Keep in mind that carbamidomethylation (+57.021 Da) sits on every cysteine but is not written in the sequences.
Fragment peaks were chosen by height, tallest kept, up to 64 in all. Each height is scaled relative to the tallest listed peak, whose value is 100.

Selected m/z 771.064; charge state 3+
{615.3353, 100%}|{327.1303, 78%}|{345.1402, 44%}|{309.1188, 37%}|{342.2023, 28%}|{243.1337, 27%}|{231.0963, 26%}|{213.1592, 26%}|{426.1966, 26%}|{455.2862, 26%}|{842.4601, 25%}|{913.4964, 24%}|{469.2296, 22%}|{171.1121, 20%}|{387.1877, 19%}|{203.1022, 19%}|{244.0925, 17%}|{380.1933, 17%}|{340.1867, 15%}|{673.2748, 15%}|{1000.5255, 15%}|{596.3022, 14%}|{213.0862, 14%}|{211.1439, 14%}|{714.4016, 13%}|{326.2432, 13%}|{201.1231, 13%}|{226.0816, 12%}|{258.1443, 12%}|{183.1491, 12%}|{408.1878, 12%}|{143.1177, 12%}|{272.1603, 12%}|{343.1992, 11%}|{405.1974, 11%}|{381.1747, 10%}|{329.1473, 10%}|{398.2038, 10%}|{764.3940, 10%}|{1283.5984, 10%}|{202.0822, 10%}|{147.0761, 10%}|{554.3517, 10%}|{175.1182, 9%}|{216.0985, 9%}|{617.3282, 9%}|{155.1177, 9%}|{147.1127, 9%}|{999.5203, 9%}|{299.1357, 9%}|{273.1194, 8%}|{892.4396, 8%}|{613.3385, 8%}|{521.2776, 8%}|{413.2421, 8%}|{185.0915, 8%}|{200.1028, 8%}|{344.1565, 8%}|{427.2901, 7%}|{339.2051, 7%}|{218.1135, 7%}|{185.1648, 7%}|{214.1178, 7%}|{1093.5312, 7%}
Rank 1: AVVNSAAPDSSSAQLAGAVPLEEK (prob. 90%)
Chemical formula: C98H163N27O37
Theoretical neutral mass: 2310.1703 Da
Share of listed intensity explained: 32%
From protein: Cruciform DNA-recognizing protein 1 (MMYC01_205789, A0A175W4E6)
Measured neutral mass: 2310.170 Da
Residues whose order the peaks leave open: A1-V2, V3-L15, G17-A18, P20-L21
Matched peaks:
a2: 143.1177
y1: 147.1127
b2: 171.1121
internal-AGA: 200.1028
y3++: 203.1022
y2-H2O: 258.1443
internal-NSA: 273.1194
internal-PLE: 340.1867
internal-NSAA: 344.1565
y3-H2O: 387.1877
y3: 405.1974
internal-PLEE: 469.2296
b7-NH3: 596.3022
y5: 615.3353
y6: 714.4016
y8: 842.4601
y9: 913.4964

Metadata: Organism(s): Madurella mycetomatis. Experimental condition: strain: MM55; material: mycelia; treatment: iron limitation; time: 7 days; medium: iron-deplete yeast nitrogen base with glucose and glutamine, pH 6.5; extract: SDS lysate, FASP tryptic digest. Digestion: trypsin. Fragmentation: HCD; instrument: Q Exactive.